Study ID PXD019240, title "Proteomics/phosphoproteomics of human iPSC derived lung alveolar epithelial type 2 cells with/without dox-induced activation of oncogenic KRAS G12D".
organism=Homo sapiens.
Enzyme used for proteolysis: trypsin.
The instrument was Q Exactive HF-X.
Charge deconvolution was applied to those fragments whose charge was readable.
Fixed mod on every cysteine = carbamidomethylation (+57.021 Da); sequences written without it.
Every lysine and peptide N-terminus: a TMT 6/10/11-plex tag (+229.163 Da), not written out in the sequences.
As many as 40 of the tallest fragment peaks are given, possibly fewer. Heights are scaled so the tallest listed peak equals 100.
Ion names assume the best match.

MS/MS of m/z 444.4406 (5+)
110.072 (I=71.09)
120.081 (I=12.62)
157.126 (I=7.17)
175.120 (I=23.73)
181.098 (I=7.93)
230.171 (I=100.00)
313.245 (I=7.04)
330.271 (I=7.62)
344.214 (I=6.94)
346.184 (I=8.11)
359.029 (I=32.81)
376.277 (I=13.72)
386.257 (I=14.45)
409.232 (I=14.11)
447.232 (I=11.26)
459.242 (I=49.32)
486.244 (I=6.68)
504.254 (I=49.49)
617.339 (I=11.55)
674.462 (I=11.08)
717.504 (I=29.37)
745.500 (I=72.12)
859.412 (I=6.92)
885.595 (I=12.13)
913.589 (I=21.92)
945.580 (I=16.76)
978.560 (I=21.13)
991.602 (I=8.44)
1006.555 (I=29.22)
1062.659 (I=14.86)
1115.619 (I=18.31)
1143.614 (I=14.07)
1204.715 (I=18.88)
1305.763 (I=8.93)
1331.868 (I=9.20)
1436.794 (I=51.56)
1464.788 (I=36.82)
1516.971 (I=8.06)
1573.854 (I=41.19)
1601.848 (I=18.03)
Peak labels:
  175.120 y1 +R
  346.184 y3 +GN
  447.232 y4 +T
  504.254 y5 +G
  617.339 y6 +L
  344.214 b1 +N
  459.242 b2 +D
  859.412 b5 +ERD
  1464.788 b8 +TFK
  1601.848 b9 +H
  486.244 y5-H2O
  1436.794 a8
  1573.854 a9
  110.072 imm H
  120.081 imm F
  230.171 whole tag
Rank 1: NDERDTFKHLGTGNR
Confidence in the match: secure, 99%
PTMs: only the fixed ones
Formula: C88[13C]8H154N28[15N]2O30
Calculated monoisotopic mass: 2217.1656 Da
Cleavages seen: 9 of 14
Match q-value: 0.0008
Protein: Prolyl 4-hydroxylase subunit alpha-2 (P4HA2, O15460)